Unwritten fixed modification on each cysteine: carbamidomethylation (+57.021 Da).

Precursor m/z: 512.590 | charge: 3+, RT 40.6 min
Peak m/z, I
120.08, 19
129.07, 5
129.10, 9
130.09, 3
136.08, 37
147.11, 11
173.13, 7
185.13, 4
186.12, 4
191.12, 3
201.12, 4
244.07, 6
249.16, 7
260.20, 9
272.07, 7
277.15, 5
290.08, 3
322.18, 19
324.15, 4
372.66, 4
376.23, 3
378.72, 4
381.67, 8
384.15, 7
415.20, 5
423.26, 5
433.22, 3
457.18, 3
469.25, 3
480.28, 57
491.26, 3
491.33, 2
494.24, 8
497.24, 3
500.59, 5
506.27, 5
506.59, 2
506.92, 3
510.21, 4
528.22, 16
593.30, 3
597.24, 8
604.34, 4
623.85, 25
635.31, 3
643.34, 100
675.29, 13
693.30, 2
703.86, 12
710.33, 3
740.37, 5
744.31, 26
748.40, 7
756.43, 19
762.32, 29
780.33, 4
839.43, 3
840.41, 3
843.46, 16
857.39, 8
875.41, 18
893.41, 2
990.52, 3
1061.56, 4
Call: ECGKAFSLYGYLK (secure)
Mods: only the fixed ones | Monoisotopic mass: 1534.7490 Da | Explained intensity: 78% | Measured neutral mass: 1534.748 Da
Fragment matches:
Imm-F 120.08
y1-H2O 129.10
y1-NH3 130.09
Imm-Y 136.08
y1 147.11
internal SL-CO 173.13
internal GK 186.12
internal SL 201.12
internal LY-CO 249.16
y2 260.20
b2-H2O 272.07
internal LY 277.15
b2 290.08
y5++ 322.18
y6++ 378.72
b7-H2O++ 381.67
internal YGY 384.15
y3 423.26
b4-H2O 457.18
y4 480.28
internal LYGY 497.24
prec-H2O+++ 506.59
prec-NH3+++ 506.92
b5-H2O 528.22
y11++ 623.85
y5 643.34
b6-H2O 675.29
b6 693.30
y12++ 703.86
y6 756.43
b7-H2O 762.32
b7 780.33
y7 843.46
b8-H2O 875.41
b8 893.41
y8 990.52
y9 1061.56

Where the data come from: Recorded for this sample: run type: standard. The spectra were recorded with HCD fragmentation. The sample consists of synthetic peptides.